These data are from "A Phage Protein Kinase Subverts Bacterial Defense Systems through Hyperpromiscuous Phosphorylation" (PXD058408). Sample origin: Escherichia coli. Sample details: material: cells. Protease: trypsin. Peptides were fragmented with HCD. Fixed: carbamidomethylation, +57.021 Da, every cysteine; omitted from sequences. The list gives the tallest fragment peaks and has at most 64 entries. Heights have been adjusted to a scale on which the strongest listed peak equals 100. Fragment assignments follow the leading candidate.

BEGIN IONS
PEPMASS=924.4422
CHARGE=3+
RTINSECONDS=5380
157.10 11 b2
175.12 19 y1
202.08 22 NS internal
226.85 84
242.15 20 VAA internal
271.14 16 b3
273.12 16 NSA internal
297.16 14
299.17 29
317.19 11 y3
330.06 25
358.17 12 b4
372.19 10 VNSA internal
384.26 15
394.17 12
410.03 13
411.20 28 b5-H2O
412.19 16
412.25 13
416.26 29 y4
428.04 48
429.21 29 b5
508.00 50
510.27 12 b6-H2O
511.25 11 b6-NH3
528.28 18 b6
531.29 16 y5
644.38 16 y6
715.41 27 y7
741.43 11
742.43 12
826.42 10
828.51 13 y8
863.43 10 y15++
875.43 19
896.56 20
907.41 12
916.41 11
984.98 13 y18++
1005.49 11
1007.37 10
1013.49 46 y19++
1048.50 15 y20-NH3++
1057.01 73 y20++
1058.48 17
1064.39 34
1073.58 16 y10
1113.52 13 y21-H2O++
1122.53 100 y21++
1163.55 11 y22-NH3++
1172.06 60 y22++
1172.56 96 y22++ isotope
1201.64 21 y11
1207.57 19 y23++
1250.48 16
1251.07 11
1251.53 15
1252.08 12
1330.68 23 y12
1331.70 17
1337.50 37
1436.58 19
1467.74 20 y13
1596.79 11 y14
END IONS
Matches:
1. GVNSAVMSGGSVEEHEQNMLALDVAAR (confidence 99%)
Modifications: none
Molecular formula: C113H187N35O42S2
Backbone bonds with an ion: 21 of 26
Peptide ends: one end was not made by the enzyme
Residues the ladder does not order: G1-V2, G10-V12, N18-M19